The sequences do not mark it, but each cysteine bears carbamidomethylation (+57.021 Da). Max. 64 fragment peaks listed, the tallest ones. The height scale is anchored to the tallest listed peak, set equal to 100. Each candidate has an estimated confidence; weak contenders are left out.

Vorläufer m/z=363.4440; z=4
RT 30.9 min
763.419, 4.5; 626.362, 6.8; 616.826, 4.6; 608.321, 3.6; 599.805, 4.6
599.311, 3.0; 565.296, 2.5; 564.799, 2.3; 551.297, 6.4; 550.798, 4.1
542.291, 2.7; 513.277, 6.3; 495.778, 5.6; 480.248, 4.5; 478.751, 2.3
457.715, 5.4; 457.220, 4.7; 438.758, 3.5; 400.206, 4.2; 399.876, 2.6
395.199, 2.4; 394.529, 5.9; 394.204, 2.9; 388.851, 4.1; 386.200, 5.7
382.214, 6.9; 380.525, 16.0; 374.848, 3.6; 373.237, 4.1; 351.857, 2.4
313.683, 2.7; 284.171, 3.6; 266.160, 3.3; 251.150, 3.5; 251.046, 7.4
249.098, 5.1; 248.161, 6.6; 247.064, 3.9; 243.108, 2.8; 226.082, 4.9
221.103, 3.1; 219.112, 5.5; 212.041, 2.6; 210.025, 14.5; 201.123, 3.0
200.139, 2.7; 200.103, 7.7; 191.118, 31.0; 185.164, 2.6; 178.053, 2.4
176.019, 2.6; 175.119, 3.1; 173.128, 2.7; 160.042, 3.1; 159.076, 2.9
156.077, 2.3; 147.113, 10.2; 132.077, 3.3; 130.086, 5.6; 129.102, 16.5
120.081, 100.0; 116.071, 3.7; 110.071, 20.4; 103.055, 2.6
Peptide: AFNQNIHLTQHK [0.99]
PTMs: none
Elemental formula: C64H99N21O18
Monoisotopic mass: 1449.7477 Da
Share of listed intensity explained: 59%
Taxon: Homo sapiens
Precursor neutral mass: 1449.747 Da
Labelled peaks:
763.419, 4.5 <y6>; 626.362, 6.8 <y5>; 616.826, 4.6 <y10^2>; 608.321, 3.6 <y10-NH3^2>; 599.805, 4.6 <?>
599.311, 3.0 <?>; 565.296, 2.5 <?>; 564.799, 2.3 <?>; 551.297, 6.4 <y9-NH3^2>; 550.798, 4.1 <y9-H2O^2>
542.291, 2.7 <?>; 513.277, 6.3 <y4>; 495.778, 5.6 <y8^2>; 480.248, 4.5 <?>; 478.751, 2.3 <?>
457.715, 5.4 <?>; 457.220, 4.7 <?>; 438.758, 3.5 <y7^2>; 400.206, 4.2 <?>; 399.876, 2.6 <?>
395.199, 2.4 <y3-NH3>; 394.529, 5.9 <?>; 394.204, 2.9 <?>; 388.851, 4.1 <?>; 386.200, 5.7 <?>
382.214, 6.9 <y6^2>; 380.525, 16.0 <?>; 374.848, 3.6 <?>; 373.237, 4.1 <?>; 351.857, 2.4 <?>
313.683, 2.7 <y5^2>; 284.171, 3.6 <y2>; 266.160, 3.3 <y2-H2O>; 251.150, 3.5 <IH internal>; 251.046, 7.4 <?>
249.098, 5.1 <?>; 248.161, 6.6 <?>; 247.064, 3.9 <?>; 243.108, 2.8 <NQ internal>; 226.082, 4.9 <?>
221.103, 3.1 <?>; 219.112, 5.5 <b2>; 212.041, 2.6 <?>; 210.025, 14.5 <?>; 201.123, 3.0 <?>
200.139, 2.7 <?>; 200.103, 7.7 <?>; 191.118, 31.0 <a2>; 185.164, 2.6 <?>; 178.053, 2.4 <?>
176.019, 2.6 <?>; 175.119, 3.1 <?>; 173.128, 2.7 <?>; 160.042, 3.1 <?>; 159.076, 2.9 <?>
156.077, 2.3 <?>; 147.113, 10.2 <y1>; 132.077, 3.3 <?>; 130.086, 5.6 <y1-NH3>; 129.102, 16.5 <y1-H2O>
120.081, 100.0 <imm. F>; 116.071, 3.7 <?>; 110.071, 20.4 <imm. H>; 103.055, 2.6 <?>

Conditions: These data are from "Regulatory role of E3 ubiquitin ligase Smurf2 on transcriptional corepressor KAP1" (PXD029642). The sample was sourced from Homo sapiens. Conditions of this sample: strain: HEK293T; material: cells; genotype: FLAG-KAP1 overexpression. The sample was digested using trypsin. The spectra come from Q Exactive, and fragmentation was by HCD.